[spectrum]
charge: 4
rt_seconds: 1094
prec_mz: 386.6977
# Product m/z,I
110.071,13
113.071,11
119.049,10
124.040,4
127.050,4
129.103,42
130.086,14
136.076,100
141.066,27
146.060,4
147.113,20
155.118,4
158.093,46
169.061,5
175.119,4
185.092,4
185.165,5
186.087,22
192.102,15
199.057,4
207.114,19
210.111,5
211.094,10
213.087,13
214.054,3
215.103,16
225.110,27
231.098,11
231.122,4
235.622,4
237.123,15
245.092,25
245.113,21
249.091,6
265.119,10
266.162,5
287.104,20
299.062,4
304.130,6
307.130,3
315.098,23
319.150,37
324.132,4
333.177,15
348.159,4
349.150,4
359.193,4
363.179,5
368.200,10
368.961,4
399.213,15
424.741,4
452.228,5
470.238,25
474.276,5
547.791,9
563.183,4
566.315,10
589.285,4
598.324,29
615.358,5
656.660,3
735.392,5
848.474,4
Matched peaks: 147.113 y_1+, 333.177 y_3+, 470.238 y_4+, 235.622 y_4++, 735.392 y_6+, 368.200 y_6++, 848.474 y_7+, 424.741 y_7++, 474.276 y_8++, 547.791 y_9++, 399.213 y_10+++, 186.087 b_2+, 349.150 b_3+, 129.103 y_1-H2O+, 130.086 y_1-NH3+, 452.228 y_4-H2O+, 359.193 y_6-H2O++, 169.061 b_2-NH3+, 158.093 a_2+, 237.123 internal YT-CO, 249.091 internal TM(ox), 265.119 internal YT, 266.162 internal HK, 324.132 internal HGE, 348.159 internal TM(ox)V, 110.071 Imm-H, 136.076 Imm-Y
Peptide: NAYTM(ox)VLHKHGEK
How sure: firm
Formula: C67H106N20O20S; Precursor error: +0.3 ppm; Matched intensity: 50%; Source protein: Cullin-3 (CUL3, Q13618); Organism: Homo sapiens; Neutral mass: 1542.762 Da; Order not fixed by the main ion series: N1-A2, H8-K9, G11-E12

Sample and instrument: Sample origin: Homo sapiens. Cleavage enzyme: trypsin. Fragmented using HCD.